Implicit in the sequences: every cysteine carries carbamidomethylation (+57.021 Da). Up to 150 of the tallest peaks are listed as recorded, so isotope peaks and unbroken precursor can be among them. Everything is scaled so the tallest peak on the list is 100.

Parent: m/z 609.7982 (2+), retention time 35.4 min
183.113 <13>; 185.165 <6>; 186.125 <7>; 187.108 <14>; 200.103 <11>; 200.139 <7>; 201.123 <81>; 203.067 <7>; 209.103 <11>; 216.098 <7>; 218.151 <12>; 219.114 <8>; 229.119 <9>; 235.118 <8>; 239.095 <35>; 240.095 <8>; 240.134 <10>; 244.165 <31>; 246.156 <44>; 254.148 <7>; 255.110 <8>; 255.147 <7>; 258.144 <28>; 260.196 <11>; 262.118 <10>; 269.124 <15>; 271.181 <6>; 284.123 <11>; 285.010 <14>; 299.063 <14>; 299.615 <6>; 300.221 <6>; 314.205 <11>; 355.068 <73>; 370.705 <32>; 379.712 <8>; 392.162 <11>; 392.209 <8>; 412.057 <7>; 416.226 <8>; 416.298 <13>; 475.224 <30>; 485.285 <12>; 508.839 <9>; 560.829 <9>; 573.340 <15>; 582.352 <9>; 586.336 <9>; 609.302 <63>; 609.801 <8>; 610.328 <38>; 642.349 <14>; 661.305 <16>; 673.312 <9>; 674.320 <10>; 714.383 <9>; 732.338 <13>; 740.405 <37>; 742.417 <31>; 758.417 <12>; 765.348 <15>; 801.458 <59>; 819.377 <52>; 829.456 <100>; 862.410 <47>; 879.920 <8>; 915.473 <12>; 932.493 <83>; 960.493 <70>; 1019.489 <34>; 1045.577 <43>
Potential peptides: {"QASISAWGGDAR": "99%"}
Modified residues: none
Matched intensity: 15%
Cleavages seen: 6 of 11
Protein's organism: Leishmania mexicana
Observed mass: 1217.582 Da
Marked peaks:
  200.10 b2
  246.16 y2
  269.12 b3-H2O
  475.22 y5
  609.80 p++
  661.31 y6
  732.34 y7
  819.38 y8
  1019.49 y10

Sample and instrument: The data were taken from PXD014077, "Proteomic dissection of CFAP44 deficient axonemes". Organism of origin: Leishmania mexicana MHOM/GT/2001/U1103. Experimental condition: strain: MHOM/GT/2001/U1103 Cas9 T7; material: flagellar skeletons (axonemes) of promastigotes; genotype: parental (Cas9 T7); extract: detergent- and salt-insoluble flagellar skeleton fraction. The proteins were cleaved with trypsin. The measurements used Q Exactive as the mass spectrometer and HCD for fragmentation.